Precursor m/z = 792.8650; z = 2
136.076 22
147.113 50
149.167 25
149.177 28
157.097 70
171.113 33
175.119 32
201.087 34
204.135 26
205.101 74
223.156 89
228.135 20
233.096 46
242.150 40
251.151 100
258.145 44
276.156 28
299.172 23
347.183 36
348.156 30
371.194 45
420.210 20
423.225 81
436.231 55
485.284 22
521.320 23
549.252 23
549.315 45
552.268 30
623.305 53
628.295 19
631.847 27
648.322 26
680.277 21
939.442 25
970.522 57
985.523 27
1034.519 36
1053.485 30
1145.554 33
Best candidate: TMADLNYQVESEGK (99%)
Theoretical neutral mass: 1583.7137 Da; Mass error: +1.1 ppm; Matched intensity: 22%; Bonds covered: 8 of 13; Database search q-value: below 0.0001; Protein: ABC transporter, substrate-binding protein, QAT family (proWX, D5RDI0); Protein's organism: Fusobacterium nucleatum; Measured neutral mass: 1583.715 Da
Fragment annotation:
- y(1), 147.113
- y(2), 204.135
- y(4), 420.210
- y(5), 549.252
- y(6), 648.322
- y(8), 939.442
- y(9), 1053.485
- b(2), 233.096
- a(2), 205.101
- imm Y, 136.076

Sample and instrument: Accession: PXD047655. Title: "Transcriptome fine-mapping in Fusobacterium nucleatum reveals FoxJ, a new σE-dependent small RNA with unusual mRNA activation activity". Material from Fusobacterium nucleatum subsp. nucleatum ATCC 23726 was analysed. Recorded for this sample: strain: ATCC 23726; material: cells; genome: NZ_CP028109.1. Protease used: trypsin. The spectra come from Orbitrap Fusion, and fragmentation was by HCD.